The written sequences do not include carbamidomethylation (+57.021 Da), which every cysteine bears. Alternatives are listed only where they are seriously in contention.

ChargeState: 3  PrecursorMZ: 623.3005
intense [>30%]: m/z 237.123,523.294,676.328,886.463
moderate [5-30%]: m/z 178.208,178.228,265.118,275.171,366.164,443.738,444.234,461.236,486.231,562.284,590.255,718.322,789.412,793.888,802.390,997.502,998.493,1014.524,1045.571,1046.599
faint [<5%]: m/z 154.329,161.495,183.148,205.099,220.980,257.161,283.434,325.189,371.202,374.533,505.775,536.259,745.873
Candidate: TYTMDK[GG]QPLNTGEQK
Conf.: 99%
Alternative assignments: -
Formula: C78H126N22O29S; Monoisotopic mass: 1866.8782 Da; Bond coverage: 9 of 14; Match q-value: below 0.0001; Protein: Ubiquitin carboxyl-terminal hydrolase 34 (USP34, Q70CQ2); Protein positions: 1963-1977; Organism: Homo sapiens
What each peak is:
| m/z | ion |
|---|---|
| 237.123 | a(2) |
| 257.161 | y(2)-H2O |
| 265.118 | b(2) |
| 275.171 | y(2) |
| 325.189 | internal PLN |
| 366.164 | b(3) |
| 371.202 | internal K[GG]Q |
| 443.738 | y(8)++ |
| 461.236 | y(4) |
| 486.231 | internal DK[GG]Q |
| 562.284 | y(5) |
| 676.328 | y(6) |
| 789.412 | y(7) |
| 793.888 | y(13)-NH3++ |
| 802.390 | y(13)++ |
| 886.463 | y(8) |
| 997.502 | y(9)-NH3 |
| 1014.524 | y(9) |

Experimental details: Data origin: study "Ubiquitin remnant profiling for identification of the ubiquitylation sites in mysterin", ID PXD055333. The sample material stems from Homo sapiens. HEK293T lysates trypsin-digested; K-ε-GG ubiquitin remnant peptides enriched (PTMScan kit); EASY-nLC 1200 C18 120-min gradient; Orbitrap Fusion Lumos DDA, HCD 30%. Conditions of this sample: strain: HEK293T; material: cells; genotype: mysterin ATPase mutant (K2426A/K2775A) overexpression; extract: K-ε-GG ubiquitin remnant peptide enrichment. The proteins underwent trypsin digestion. The peptide ions were fragmented by HCD; the mass spectrometer was Orbitrap Fusion Lumos.